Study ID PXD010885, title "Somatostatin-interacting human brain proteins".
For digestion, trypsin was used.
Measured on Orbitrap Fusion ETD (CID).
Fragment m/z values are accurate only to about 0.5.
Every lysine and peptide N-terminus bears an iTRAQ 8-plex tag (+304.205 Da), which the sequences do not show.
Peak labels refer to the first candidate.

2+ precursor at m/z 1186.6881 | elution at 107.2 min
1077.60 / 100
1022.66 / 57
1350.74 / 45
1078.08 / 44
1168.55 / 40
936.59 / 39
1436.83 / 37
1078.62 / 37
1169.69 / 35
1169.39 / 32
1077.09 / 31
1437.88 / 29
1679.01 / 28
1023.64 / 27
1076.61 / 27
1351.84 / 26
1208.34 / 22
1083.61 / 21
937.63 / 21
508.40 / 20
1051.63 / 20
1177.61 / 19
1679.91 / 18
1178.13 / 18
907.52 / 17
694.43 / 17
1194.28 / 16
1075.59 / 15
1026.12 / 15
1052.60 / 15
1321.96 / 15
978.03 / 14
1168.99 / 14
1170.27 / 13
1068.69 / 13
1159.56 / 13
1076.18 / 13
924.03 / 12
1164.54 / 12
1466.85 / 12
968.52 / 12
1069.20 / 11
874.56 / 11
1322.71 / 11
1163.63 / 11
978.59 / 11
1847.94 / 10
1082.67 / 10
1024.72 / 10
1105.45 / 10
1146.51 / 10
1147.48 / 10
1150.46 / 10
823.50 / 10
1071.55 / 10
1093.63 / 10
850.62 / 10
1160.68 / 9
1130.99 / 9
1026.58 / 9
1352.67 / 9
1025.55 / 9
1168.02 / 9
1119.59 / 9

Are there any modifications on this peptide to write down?
None.

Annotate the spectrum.
y2 +GK 508.40
y4 +SV 694.43
y5 +E 823.50
y6 +L 936.59
y7 +D 1051.63
y10 +AVE 1350.74
y13++ +GKD 978.03
b3 +LGK 907.52
b4 +D 1022.66
b5 +A 1093.63
b7 +VE 1321.96
b8 +D 1436.83
b10 +LE 1679.01
y8-NH3 1163.63
b5-H2O 1075.59
b5-NH3 1076.61
b12-NH3 1847.94
parent-H2O++ 1177.61
y6 isotope 937.63
b4 isotope 1023.64
y7 isotope 1052.60
y10 isotope 1351.84
b8 isotope 1437.88
b10 isotope 1679.91

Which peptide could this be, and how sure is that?
LGKDAVEDLESVGK (99%)